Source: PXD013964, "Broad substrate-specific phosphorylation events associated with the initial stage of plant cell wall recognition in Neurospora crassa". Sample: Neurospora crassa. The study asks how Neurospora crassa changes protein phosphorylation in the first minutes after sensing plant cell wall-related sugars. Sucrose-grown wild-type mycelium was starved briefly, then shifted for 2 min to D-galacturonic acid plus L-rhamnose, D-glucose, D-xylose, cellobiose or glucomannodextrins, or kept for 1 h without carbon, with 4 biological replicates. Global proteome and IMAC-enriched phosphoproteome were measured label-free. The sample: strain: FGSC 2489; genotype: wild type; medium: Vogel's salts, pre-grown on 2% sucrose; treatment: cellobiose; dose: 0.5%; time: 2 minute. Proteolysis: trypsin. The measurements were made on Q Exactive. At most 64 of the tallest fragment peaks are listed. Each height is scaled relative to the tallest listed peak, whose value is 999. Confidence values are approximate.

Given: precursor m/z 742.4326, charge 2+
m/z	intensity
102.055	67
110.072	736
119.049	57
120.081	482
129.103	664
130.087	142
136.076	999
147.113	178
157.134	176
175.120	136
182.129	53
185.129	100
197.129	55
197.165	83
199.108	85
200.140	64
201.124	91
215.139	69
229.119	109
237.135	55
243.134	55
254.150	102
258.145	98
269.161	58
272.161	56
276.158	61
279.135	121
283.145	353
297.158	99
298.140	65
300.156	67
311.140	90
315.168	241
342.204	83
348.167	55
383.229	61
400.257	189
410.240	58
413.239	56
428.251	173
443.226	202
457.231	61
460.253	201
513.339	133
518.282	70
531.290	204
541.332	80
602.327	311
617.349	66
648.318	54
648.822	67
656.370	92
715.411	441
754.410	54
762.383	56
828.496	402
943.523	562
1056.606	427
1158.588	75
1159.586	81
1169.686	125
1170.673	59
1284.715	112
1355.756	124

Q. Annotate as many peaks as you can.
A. y1 (175.120), y4 (460.253), y5 (531.290), y6 (602.327), y7 (715.411), y8 (828.496), y9 (943.523), y10 (1056.606), y11 (1169.686), y12 (1284.715), y13 (1355.756), b2 (200.140), b3 (315.168), b4 (428.251), b5 (541.332), y4-NH3 (443.226), b2-H2O (182.129), b3-H2O (297.158), b3-NH3 (298.140), b4-H2O (410.240), a4 (400.257), a5 (513.339), ADI internal (300.156), DII internal (342.204), ADII internal (413.239), DIID internal (457.231)

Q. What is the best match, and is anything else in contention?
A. KADIIDILAAPSTR, 0.90

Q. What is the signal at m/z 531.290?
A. m/z 531.290 is identified as y5, representing the last 5 residues (APSTR), charge 1+.

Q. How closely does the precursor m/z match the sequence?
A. Since the calculated m/z is 742.4276, the error works out to +6.8 ppm.

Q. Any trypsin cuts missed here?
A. Cleavage did not occur after K1; the total is 1.